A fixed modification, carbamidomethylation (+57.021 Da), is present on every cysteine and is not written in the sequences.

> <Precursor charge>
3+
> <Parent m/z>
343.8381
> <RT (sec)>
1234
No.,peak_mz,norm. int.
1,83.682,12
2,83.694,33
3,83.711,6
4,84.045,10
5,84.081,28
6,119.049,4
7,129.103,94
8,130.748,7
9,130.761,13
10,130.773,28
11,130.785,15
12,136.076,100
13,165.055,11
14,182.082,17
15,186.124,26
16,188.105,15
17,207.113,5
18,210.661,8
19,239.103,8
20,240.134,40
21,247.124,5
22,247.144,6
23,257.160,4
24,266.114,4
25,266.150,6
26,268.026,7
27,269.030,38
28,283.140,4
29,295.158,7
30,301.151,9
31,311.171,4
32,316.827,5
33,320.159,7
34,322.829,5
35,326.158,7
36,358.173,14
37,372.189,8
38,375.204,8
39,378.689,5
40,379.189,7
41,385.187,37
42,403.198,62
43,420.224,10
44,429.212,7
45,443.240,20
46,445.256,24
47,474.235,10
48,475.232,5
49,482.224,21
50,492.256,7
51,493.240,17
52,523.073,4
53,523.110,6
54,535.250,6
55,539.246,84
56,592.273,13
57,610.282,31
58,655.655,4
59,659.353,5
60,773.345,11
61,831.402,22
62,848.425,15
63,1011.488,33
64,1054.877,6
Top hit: QKYAGKDGY - firm
PTMs: none
Molecular formula: C46H68N12O15
Mass error: -0.2 ppm
Share of listed intensity explained: 50%
Backbone bonds with an ion: 7 of 8
Protein's organism: Homo sapiens
Residues whose order the peaks leave open: K6-D7
Fragment annotation:
ion	m/z
y1	182.082
y2	239.103
y4	482.224
y5	539.246
y6	610.282
y7	773.345
y8³⁺	301.151
b2	257.160
b3	420.224
b8	848.425
y6-H2O	592.273
b2-NH3	240.134
b3-NH3	403.198
b4-NH3	474.235
b6-NH3	659.353
b8-NH3	831.402
int(GK)	186.124
int(GKDG)	358.173
int(AGKD)	372.189
immonium Q-NH3	84.045
immonium K-NH3	84.081
immonium Y	136.076

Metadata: The sample is from Homo sapiens. No digest: the peptides were measured without adding a protease. The spectra were recorded on Q Exactive HF.